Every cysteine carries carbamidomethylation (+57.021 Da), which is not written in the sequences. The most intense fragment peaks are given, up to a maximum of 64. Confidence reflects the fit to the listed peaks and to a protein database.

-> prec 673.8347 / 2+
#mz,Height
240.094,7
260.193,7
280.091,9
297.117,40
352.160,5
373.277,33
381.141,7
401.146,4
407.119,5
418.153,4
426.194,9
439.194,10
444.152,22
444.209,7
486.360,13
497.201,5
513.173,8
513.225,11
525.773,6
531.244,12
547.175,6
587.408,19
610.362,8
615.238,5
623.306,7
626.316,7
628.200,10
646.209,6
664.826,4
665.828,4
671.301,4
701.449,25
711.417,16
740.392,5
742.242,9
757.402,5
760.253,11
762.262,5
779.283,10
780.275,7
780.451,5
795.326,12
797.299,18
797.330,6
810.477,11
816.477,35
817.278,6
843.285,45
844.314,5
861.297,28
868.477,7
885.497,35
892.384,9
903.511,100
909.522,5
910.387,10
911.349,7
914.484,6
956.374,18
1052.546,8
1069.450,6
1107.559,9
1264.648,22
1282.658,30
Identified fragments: 903.511 = y8, 843.285 = b8-H2O, 297.117 = b3, 816.477 = y7, 885.497 = y8-H2O, 373.277 = y3, 861.297 = b8, 701.449 = y6, 444.152 = b4, 587.408 = y5, 797.299 = b8-CH4SO, 956.374 = b9-H2O, 486.360 = y4, 760.253 = b7, 628.200 = b6-H2O, 910.387 = b9-CH4SO, 280.091 = b3-NH3, 742.242 = b7-H2O, 1107.559 = y10, 513.173 = b5-H2O, 240.094 = b2, 260.193 = y2, 525.773 = y9 2+, 646.209 = b6, 1069.450 = b10-H2O, 407.119 = int(GM(ox)SD), 418.153 = int(SDNT), 664.826 = p-H2O 2+
Peptide call: (pyro)-QQGM(ox)SDNTIIIK
Match probability: 0.99
Mods: cyclisation to pyroglutamate on the N-terminus and oxidation on M4; Chemical formula: C56H95N15O21S; Precursor error: +0.1 ppm; Share of listed intensity explained: 64%; Bond coverage: 9 of 11; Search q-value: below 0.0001; Source protein: Protein AMBP (LOC116035099, A0A8C9X698); Protein positions: 172-183; Order not fixed by the main ion series: Q1-Q2, I11-K12

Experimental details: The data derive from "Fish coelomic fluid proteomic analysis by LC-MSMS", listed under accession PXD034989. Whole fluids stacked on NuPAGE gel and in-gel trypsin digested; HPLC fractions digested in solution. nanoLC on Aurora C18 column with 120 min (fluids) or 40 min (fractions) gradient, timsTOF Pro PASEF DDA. Protease for the digest: trypsin. Mass spectrometer: timsTOF Pro.